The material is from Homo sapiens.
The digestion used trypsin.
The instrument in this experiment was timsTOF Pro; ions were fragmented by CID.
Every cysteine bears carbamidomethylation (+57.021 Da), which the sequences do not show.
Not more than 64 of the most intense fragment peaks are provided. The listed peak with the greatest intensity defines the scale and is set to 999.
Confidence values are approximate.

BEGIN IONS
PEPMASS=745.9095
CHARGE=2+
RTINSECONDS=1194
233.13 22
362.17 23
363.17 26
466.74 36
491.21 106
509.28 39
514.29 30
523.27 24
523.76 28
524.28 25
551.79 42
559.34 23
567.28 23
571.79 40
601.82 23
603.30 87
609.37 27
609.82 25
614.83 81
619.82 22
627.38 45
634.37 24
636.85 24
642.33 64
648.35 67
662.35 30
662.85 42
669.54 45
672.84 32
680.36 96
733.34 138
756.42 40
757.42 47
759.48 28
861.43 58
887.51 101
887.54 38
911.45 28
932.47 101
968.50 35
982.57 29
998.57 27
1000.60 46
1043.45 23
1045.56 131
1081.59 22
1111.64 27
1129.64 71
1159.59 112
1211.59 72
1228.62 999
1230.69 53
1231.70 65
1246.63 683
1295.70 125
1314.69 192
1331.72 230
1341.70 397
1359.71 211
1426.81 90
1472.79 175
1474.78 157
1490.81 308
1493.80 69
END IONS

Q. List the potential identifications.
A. M(+15.99)LTELEKALNSII (0.99)

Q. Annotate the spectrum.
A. {"a2+": 233.13, "b3+": 362.17, "b8++": 466.74, "b4+": 491.21, "y5+": 559.34, "b10-NH3++": 571.79, "b12++": 680.36, "b6+": 733.34, "b7+": 861.43, "y8+": 887.51, "b8+": 932.47, "y9+": 1000.60, "b9+": 1045.56, "y10-H2O+": 1111.64, "y10+": 1129.64, "b10+": 1159.59, "b11-H2O+": 1228.62, "y11+": 1230.69, "y11+ isotope": 1231.70, "b11+": 1246.63, "a12+": 1331.72, "b12-H2O+": 1341.70, "b12+": 1359.71, "precursor+": 1490.81}

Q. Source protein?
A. Protein S100-A8 (S100A8, P05109), residues 1 to 13.

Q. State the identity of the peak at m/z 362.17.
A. The peak at m/z 362.17 is the ion b3+, which here means the first 3 residues (MLT), charge 1+.